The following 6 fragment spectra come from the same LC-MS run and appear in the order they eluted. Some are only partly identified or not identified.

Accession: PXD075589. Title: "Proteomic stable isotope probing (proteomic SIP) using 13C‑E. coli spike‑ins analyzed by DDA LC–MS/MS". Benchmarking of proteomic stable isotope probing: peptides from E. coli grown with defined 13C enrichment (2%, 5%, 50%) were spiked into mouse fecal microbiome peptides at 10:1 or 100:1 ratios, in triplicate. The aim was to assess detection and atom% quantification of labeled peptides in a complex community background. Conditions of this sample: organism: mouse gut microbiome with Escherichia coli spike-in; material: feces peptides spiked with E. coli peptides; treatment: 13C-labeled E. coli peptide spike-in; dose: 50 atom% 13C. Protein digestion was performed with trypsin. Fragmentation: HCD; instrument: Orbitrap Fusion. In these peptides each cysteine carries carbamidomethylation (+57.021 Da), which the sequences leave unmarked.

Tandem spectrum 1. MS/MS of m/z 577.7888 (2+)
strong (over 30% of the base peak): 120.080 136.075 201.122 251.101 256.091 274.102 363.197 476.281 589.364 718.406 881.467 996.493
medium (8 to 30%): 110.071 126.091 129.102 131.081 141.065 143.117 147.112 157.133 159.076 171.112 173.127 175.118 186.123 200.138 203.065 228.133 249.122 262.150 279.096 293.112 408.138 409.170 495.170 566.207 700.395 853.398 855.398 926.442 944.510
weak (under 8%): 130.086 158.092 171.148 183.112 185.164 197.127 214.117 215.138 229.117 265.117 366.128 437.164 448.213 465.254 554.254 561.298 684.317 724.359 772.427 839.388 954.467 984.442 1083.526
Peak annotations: 175.12 y1, 262.15 y2, 363.20 y3, 476.28 y4, 589.36 y5, 718.41 y6, 881.47 y7, 996.49 y8, 1083.53 y9, 159.08 b2, 274.10 b3, 437.16 b4, 566.21 b5, 158.09 y1-NH3, 700.40 y6-H2O, 141.07 b2-H2O, 256.09 b3-H2O, 131.08 a2, 409.17 a4, 197.13 internal LT-H2O, 203.07 internal SD, 215.14 internal LT, 251.10 internal DY-CO, 265.12 internal YE-CO, 279.10 internal DY, 293.11 internal YE, 366.13 internal SDY, 408.14 internal DYE, 495.17 internal SDYE, 136.08 immonium Y
Best hit: ASDYEILTSR
Estimated confidence: 99%
Next best: none found
Intensity explained: 69%

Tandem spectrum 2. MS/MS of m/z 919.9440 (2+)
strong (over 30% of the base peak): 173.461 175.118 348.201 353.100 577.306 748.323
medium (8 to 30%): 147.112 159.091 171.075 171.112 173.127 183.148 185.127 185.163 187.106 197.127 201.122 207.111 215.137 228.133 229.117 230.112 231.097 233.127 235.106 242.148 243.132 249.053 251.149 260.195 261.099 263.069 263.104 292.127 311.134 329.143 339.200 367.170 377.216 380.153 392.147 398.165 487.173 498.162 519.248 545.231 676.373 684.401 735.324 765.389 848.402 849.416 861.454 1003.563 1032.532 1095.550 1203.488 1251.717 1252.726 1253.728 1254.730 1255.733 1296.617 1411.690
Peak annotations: 175.12 y1, 519.25 y4, 735.32 y6, 848.40 y7, 1032.53 y9, 235.11 b2, 292.13 b3, 207.11 a2
Best hit: YAGLDGTEIAISESQER
Estimated confidence: 45%
Next best: YAGLDGTELAISESQER (prob. 45%)
The I/L forms fit the peaks equally well.

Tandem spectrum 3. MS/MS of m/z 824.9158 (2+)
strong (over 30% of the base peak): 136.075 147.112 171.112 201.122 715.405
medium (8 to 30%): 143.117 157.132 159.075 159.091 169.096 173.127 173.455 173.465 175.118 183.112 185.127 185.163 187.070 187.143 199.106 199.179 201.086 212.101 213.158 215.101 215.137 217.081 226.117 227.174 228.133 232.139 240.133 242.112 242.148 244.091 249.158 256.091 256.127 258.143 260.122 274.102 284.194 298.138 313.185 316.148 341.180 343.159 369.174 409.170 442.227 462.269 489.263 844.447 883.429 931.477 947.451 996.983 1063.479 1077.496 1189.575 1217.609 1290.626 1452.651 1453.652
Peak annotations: 147.11 y1, 489.26 y4, 844.45 y8, 1189.58 y11, 1290.63 y12, 159.08 b2, 260.12 b3, 242.11 b3-H2O, 341.18 b4-H2O, 442.23 b5-H2O
Best hit: TGTVTMDVANAVNEVK
Estimated confidence: 90%
Next best: none found
Intensity explained: 16%

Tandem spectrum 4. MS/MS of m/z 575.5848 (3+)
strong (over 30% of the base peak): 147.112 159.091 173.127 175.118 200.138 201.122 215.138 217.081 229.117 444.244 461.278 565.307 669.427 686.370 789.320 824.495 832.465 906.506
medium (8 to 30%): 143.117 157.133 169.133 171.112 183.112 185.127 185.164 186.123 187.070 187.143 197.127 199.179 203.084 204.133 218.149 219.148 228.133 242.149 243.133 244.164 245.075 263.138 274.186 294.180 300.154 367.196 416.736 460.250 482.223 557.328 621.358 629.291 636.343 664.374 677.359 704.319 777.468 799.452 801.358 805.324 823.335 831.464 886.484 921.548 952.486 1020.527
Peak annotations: 147.11 y1, 204.13 y2, 367.20 y3, 482.22 y4, 629.29 y5, 789.32 y6, 823.34 b7, 186.12 y2-H2O, 805.32 b7-H2O, 159.09 immonium W
Best hit: EHPAWDSLCFDYGK
Estimated confidence: 90%
Next best: none found
Intensity explained: 14%

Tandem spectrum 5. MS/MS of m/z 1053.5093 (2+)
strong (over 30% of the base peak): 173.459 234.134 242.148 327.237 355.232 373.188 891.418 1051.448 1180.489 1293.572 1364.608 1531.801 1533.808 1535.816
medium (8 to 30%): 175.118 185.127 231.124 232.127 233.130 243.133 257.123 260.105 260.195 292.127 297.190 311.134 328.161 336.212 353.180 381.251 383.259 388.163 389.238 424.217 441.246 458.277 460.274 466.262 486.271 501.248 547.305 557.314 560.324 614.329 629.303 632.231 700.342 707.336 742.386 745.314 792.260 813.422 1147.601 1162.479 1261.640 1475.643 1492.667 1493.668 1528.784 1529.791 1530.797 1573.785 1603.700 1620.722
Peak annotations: 260.20 y2, 389.24 y3, 460.27 y4, 547.31 y5, 707.34 y6, 891.42 y8, 1051.45 y9, 1180.49 y10, 1293.57 y11, 1364.61 y12, 1492.67 y13, 1620.72 y14, 185.13 b2, 242.15 b3, 355.23 b4, 486.27 b5, 614.33 b6, 742.39 b7, 813.42 b8, 1162.48 y10-H2O, 1475.64 y13-NH3, 1603.70 y14-NH3, 327.24 a4, 458.28 a5, 243.13 internal LE, 257.12 internal QQ, 260.11 internal MQ, 328.16 internal QQA, 373.19 internal LMQ, 388.16 internal MQQ, 441.25 internal QQAL, 501.25 internal LMQQ, 632.23 internal PSCSAE, 1493.67 y13 13C
Best hit: IAGLMQQALECPSCSAEIK
Estimated confidence: 99%
Next best: none found
Intensity explained: 63%

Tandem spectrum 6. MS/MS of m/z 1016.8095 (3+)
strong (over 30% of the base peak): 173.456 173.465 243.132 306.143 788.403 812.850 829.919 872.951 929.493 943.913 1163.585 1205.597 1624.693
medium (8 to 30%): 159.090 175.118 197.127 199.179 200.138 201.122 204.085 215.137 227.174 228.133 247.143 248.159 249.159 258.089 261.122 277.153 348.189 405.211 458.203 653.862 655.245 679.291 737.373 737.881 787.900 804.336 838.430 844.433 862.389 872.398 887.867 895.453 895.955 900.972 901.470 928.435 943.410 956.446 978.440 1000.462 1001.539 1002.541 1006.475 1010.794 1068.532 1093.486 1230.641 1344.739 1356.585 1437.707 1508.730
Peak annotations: 248.16 y2, 1163.59 y10, 655.25 b5, 943.41 b17^2+, 1010.79 parent-H2O^3+, 943.91 b17^2+ 13C
Best hit: DCIEHGFSSVMIDGSHLPYEENVALTK
Estimated confidence: 60%
Next best: none found